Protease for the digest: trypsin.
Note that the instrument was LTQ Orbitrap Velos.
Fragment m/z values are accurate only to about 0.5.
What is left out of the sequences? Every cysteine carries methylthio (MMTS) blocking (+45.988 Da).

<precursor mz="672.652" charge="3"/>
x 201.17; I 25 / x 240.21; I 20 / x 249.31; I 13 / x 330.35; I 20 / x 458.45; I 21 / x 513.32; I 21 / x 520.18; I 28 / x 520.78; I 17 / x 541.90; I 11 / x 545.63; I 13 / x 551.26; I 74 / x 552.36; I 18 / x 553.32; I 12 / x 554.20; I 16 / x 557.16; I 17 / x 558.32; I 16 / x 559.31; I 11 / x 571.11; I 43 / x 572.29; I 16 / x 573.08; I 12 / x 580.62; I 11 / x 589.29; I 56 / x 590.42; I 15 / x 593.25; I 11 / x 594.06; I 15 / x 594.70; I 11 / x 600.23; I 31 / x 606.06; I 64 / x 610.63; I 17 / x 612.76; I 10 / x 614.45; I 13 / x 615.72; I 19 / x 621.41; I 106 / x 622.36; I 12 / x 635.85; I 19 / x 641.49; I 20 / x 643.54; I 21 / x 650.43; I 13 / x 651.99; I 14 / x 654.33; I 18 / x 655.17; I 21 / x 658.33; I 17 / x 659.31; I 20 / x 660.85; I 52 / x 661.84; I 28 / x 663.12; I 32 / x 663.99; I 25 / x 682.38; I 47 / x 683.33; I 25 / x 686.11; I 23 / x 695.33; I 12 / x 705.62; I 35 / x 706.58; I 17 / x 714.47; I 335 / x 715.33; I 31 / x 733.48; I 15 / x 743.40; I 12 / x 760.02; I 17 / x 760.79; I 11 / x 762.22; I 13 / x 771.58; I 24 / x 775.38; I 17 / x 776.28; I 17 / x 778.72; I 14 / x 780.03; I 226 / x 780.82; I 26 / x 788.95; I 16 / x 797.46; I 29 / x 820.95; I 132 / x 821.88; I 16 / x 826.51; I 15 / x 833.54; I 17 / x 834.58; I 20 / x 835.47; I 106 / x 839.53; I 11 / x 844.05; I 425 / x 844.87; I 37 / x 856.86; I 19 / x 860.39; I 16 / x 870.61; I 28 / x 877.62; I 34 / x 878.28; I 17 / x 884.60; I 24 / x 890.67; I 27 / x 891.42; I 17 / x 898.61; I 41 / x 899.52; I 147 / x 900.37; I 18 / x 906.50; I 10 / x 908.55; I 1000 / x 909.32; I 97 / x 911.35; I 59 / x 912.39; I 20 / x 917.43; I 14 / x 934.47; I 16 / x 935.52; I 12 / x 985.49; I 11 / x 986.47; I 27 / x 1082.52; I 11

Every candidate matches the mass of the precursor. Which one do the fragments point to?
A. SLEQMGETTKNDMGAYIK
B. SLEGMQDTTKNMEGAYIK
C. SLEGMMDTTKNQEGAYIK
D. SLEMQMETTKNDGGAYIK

A - SLEQMGETTKNDMGAYIK. b and y ions with a match: 22 for A, 10 for B, 9 for C and 13 for D.

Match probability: 0.99
Identified fragments: y_16^2 908.55; y_15^2 844.05; y_13^2 714.47; y_14^2 780.03; y_16-H2O^2 899.52; y_11^2 621.41; y_5 551.26; y_8 911.35; b_5 589.29; y_6 682.38; b_2 201.17; y_6 iso1 683.33; y_12^2 686.11; y_8 iso1 912.39; y_5 iso1 552.36; b_5 iso1 590.42